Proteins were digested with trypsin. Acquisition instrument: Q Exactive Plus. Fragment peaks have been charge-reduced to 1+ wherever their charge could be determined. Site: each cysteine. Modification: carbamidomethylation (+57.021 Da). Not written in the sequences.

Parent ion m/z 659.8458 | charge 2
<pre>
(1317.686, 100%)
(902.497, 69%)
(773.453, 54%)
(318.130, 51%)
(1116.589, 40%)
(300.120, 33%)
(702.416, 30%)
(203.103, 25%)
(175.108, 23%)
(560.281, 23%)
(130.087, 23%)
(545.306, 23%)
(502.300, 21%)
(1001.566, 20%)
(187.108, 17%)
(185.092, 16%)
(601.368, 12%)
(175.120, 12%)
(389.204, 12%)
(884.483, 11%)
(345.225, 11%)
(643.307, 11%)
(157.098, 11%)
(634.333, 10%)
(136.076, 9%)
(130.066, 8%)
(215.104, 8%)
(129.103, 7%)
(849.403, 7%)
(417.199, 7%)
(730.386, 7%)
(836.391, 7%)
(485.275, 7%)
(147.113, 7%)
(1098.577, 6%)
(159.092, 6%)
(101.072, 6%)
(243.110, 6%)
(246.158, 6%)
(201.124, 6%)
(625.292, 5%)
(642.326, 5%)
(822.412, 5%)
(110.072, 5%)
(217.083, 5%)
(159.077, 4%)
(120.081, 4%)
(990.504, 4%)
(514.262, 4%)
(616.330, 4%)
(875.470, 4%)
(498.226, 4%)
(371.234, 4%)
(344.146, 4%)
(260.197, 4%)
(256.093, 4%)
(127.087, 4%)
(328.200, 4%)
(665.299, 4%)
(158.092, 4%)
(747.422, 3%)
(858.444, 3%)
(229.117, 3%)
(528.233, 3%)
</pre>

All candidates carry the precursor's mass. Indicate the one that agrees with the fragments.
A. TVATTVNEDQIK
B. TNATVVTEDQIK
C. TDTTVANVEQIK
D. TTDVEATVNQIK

D, that is, TTDVEATVNQIK. b and y ions with a match: 3 for A, 2 for B, 5 for C and 12 for D.

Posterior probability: 0.99
Fragment annotation: 147.113 is y1; 260.197 is y2; 502.300 is y4; 601.368 is y5; 702.416 is y6; 773.453 is y7; 902.497 is y8; 1001.566 is y9; 1116.589 is y10; 203.103 is b2; 318.130 is b3; 417.199 is b4; 129.103 is y1-H2O; 130.087 is y1-NH3; 371.234 is y3-NH3; 485.275 is y4-NH3; 884.483 is y8-H2O; 1098.577 is y10-H2O; 185.092 is b2-H2O; 300.120 is b3-H2O; 528.233 is b5-H2O; 175.108 is a2; 389.204 is a4; 187.108 is int DV-CO; 201.124 is int TV; 215.104 is int DV; 217.083 is int TD; 229.117 is int VE; 243.110 is int NQ; 344.146 is int DVE; 101.072 is immonium Q